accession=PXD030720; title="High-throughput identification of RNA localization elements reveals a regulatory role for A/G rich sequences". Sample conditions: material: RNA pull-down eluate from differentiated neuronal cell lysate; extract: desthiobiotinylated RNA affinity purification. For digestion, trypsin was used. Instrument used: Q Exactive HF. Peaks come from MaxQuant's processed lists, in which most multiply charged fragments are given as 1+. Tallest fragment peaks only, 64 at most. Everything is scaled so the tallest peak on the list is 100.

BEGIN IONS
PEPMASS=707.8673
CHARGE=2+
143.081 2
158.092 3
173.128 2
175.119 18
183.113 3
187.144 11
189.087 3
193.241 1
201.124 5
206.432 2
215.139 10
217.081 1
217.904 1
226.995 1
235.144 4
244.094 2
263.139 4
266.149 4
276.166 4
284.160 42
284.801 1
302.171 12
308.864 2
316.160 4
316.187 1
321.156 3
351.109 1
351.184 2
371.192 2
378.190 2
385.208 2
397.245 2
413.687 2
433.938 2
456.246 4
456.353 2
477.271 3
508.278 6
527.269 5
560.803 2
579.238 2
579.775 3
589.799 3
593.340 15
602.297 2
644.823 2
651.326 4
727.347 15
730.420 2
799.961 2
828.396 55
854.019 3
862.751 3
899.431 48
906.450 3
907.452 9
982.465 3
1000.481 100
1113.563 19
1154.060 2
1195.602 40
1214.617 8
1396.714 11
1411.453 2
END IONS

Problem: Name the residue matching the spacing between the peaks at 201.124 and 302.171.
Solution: The interval measures 101.047 and matches threonine (T), residue mass 101.048.

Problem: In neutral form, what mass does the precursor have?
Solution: Neutral mass = 2 × (m/z − 1.00728) = 1413.720 Da.

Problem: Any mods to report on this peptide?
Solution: The answer is no.

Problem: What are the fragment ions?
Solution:
| m/z | ion |
|---|---|
| 175.119 | y1 |
| 276.166 | y2 |
| 527.269 | y4 |
| 727.347 | y6 |
| 828.396 | y7 |
| 899.431 | y8 |
| 1000.481 | y9 |
| 1113.563 | y10 |
| 1214.617 | y11 |
| 651.326 | y12^2 |
| 201.124 | b2 |
| 302.171 | b3 |
| 158.092 | y1-NH3 |
| 982.465 | y9-H2O |
| 183.113 | b2-H2O |
| 284.160 | b3-H2O |
| 397.245 | b4-H2O |
| 173.128 | a2 |
| 187.144 | TL-CO internal |
| 189.087 | ST internal |
| 215.139 | TL internal |
| 316.187 | TLT internal |

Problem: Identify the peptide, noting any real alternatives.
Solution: LSTLTATEANHTR
Probability correct: 0.99
Alternatives: nothing close

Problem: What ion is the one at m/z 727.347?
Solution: Assignment for m/z 727.347: y6, i.e. the last 6 residues (EANHTR), charge 1+.